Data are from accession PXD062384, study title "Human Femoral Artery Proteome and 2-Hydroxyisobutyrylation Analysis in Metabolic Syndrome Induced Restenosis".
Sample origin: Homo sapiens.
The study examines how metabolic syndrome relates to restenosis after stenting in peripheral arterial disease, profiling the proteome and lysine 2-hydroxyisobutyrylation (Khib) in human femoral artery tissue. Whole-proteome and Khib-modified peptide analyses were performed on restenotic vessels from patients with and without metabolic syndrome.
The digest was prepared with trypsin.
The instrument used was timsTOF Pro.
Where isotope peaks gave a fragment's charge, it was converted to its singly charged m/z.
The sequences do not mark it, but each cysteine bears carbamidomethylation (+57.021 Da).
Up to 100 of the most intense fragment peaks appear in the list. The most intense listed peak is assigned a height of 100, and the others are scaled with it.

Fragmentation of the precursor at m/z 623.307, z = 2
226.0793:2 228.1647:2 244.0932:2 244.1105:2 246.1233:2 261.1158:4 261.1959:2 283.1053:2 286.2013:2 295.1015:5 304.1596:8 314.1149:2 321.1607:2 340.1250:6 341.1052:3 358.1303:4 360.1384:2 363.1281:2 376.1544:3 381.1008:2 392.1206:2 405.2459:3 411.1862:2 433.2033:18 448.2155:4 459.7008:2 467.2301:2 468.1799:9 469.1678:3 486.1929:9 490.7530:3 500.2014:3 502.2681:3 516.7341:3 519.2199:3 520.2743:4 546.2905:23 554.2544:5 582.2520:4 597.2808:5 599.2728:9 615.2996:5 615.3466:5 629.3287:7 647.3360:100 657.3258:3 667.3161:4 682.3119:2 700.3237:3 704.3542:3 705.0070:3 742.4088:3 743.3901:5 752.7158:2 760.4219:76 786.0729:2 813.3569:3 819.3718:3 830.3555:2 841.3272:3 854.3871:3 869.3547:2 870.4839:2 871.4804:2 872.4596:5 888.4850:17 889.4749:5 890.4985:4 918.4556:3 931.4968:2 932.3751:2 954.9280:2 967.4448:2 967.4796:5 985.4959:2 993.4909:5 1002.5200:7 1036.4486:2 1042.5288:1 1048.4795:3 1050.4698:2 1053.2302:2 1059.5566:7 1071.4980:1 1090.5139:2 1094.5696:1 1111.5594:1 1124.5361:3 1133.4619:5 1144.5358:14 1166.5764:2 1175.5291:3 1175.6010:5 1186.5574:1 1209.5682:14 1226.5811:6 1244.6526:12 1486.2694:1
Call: ADGNQLTLEER, 99%
Modified residues: none; Molecular formula: C50H84N16O21; Calculated monoisotopic mass: 1244.5997 Da; Share of listed intensity explained: 58%; Bonds covered: 9 of 10; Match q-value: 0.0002; Species: Homo sapiens; Observed mass: 1244.599 Da
Ions assigned:
| m/z | ion |
|---|---|
| 304.1596 | y2 +ER |
| 433.2033 | y3 +E |
| 546.2905 | y4 +L |
| 647.3360 | y5 +T |
| 760.4219 | y6 +L |
| 888.4850 | y7 +Q |
| 1002.5200 | y8 +N |
| 1059.5566 | y9 +G |
| 244.0932 | b3 +ADG |
| 358.1303 | b4 +N |
| 486.1929 | b5 +Q |
| 599.2728 | b6 +L |
| 700.3237 | b7 +T |
| 1071.4980 | b10 +LEE |
| 629.3287 | y5-H2O |
| 742.4088 | y6-H2O |
| 743.3901 | y6-NH3 |
| 870.4839 | y7-H2O |
| 985.4959 | y8-NH3 |
| 1042.5288 | y9-NH3 |
| 226.0793 | b3-H2O |
| 340.1250 | b4-H2O |
| 341.1052 | b4-NH3 |
| 468.1799 | b5-H2O |
| 469.1678 | b5-NH3 |
| 582.2520 | b6-NH3 |
| 682.3119 | b7-H2O |